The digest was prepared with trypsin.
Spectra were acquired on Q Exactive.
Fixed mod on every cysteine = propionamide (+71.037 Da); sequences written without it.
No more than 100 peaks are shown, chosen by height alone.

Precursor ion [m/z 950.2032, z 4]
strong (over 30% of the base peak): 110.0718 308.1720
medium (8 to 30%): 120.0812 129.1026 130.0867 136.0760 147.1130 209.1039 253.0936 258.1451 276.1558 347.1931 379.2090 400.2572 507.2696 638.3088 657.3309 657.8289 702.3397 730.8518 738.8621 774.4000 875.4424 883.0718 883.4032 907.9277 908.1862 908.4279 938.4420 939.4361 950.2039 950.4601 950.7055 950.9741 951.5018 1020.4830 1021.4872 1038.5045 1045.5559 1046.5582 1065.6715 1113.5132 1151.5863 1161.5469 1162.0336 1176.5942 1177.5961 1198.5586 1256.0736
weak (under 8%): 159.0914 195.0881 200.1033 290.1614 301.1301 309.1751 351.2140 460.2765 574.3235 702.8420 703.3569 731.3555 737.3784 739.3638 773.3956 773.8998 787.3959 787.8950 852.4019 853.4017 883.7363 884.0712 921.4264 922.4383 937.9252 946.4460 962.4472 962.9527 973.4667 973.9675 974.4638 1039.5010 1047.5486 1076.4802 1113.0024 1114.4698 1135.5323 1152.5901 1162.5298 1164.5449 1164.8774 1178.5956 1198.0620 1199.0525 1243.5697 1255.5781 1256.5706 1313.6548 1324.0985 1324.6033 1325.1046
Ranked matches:
1. LGHAQMVDSVIHDGLWDAFNDYHMGITAENLAEK, 0.99
Molecular formula: C167H249N45O53S2
Monoisotopic mass: 3796.7614 Da
Mass error: +5.9 ppm
Explained intensity: 81%
Backbone bonds with an ion: 26 of 33
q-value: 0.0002
Measured neutral mass: 3796.784 Da
Residues whose order the peaks leave open: L1-H3, S9-V10, W16-D17, F19-D21, G25-I26
Peak labels: 110.07 imm. H, 120.08 imm. F, 129.10 y(1)-H2O, 130.09 y(1)-NH3, 136.08 imm. Y, 147.11 y(1), 159.09 imm. W, 195.09 internal GH, 200.10 internal AQ, 209.10 internal HA, 253.09 internal HD, 258.15 y(2)-H2O, 276.16 y(2), 290.16 b(3)-H2O, 301.13 internal YH, 308.17 b(3), 309.18 b(3) iso1, 347.19 y(3), 351.21 a(4), 379.21 b(4), 460.28 y(4), 507.27 b(5), 574.32 y(5), 638.31 b(6), 657.33 y(12)(2+), 657.83 y(12)(2+) iso1, 702.34 b(13)(2+), 702.84 b(13)(2+) iso1, 703.36 y(6), 730.85 b(14)(2+), 731.36 b(14)(2+) iso1, 737.38 b(7), 738.86 y(13)(2+), 739.36 y(13)(2+) iso1, 774.40 y(7), 787.40 b(15)(2+), 787.90 b(15)(2+) iso1, 852.40 b(8), 853.40 b(8) iso1, 875.44 y(8), 883.07 y(23)(3+), 883.40 y(23)(3+) iso1, 883.74 y(23)(3+) iso2, 884.07 y(23)(3+) iso3, 921.43 b(9)-H2O, 950.20 parent(4+), 950.46 parent(4+) iso1, 950.71 parent(4+) iso2, 962.45 y(17)(2+), 962.95 y(17)(2+) iso1, 973.47 b(18)(2+), 973.97 b(18)(2+) iso1, 974.46 b(18)(2+) iso2, 1038.50 b(10), 1039.50 b(10) iso1, 1045.56 y(10), 1046.56 y(10) iso1, 1113.00 y(19)(2+), 1113.51 b(30)(3+), 1151.59 b(11), 1152.59 b(11) iso1, 1161.55 b(21)(2+), 1176.59 y(11), 1177.60 y(11) iso1, 1178.60 y(11) iso2, 1198.06 y(21)(2+), 1198.56 y(21)(2+) iso1, 1199.05 y(21)(2+) iso2, 1255.58 y(22)(2+), 1256.07 y(22)(2+) iso1, 1256.57 y(22)(2+) iso2, 1313.65 y(12), 1324.10 y(23)(2+), 1324.60 y(23)(2+) iso1, 1325.10 y(23)(2+) iso2